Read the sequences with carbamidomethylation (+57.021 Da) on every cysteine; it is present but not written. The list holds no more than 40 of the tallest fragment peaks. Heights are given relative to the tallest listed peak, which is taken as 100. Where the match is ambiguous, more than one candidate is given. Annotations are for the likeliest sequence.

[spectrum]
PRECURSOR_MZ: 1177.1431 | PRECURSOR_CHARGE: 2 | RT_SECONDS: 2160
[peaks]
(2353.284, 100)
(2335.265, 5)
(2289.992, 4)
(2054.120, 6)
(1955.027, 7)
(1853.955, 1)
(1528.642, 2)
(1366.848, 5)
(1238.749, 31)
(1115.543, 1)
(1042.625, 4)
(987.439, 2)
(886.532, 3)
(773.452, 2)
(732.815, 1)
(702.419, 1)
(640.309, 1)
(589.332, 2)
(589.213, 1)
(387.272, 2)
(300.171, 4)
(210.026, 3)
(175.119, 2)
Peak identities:
175.119 y1
300.171 b2
387.272 y3
589.332 y5
702.419 y6
773.452 y7
886.532 y8
987.439 b8
1042.625 y10
1115.543 b9
1238.749 y12
1366.848 y13
1955.027 y18
2054.120 y19
2353.284 precursor
Potential peptides:
* LWVTDENEKPVGVLALSDVIR | 99%
Calculated mass: 2352.2689 Da | Mass error: +1.2 ppm | Bonds covered: 11 of 20 | From protein: CBS domain containing protein (ACA1_215750, L8GR40) | Protein positions: 276-296 | Taxon: Acanthamoeba castellanii | Observed mass: 2352.272 Da | Order not fixed by the main ion series: L1-W2, T4-E8, P10-V11, G12-V13, S17-D18, V19-I20

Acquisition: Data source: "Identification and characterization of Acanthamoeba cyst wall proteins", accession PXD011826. The sample comes from Acanthamoeba castellanii str. Neff. Sample details: strain: Neff; material: purified mature cyst walls. For digestion, trypsin was used.